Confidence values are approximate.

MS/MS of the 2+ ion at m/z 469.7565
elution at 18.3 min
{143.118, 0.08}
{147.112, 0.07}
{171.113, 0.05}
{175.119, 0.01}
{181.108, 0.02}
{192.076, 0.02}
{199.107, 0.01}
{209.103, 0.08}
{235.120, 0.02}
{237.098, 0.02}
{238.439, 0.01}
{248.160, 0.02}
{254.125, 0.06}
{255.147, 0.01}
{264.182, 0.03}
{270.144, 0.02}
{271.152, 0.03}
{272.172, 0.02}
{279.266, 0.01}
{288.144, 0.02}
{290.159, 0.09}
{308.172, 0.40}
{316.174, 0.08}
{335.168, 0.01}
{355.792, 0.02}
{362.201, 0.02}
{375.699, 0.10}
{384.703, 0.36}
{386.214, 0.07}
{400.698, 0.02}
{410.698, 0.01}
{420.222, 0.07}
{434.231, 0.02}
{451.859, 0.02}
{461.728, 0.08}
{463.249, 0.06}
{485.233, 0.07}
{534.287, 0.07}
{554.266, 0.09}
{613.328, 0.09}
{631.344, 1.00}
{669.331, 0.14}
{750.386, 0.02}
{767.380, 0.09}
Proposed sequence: VAHPATNTK - 0.99
Mods: none
Error: +0.3 ppm
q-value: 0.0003
Neutral mass: 937.498 Da
Peptide ends: one end was not made by the enzyme
Annotation:
- 143.118: a2
- 147.112: y1
- 171.113: b2
- 181.108: int AH-CO
- 209.103: int AH
- 235.120: int HP
- 248.160: y2
- 270.144: int PAT
- 290.159: b3-H2O
- 308.172: b3
- 316.174: y6²⁺
- 362.201: y3
- 375.699: y7-H2O²⁺
- 384.703: y7²⁺
- 420.222: y8²⁺
- 463.249: y4
- 485.233: int PATNT
- 534.287: y5
- 613.328: y6-H2O
- 631.344: y6
- 750.386: y7-H2O

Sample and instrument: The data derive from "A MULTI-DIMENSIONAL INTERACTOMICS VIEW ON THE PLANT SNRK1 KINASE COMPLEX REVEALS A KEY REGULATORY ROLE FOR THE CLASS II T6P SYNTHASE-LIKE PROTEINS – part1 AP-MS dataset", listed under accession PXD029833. The material is from Arabidopsis thaliana. The protease here was trypsin.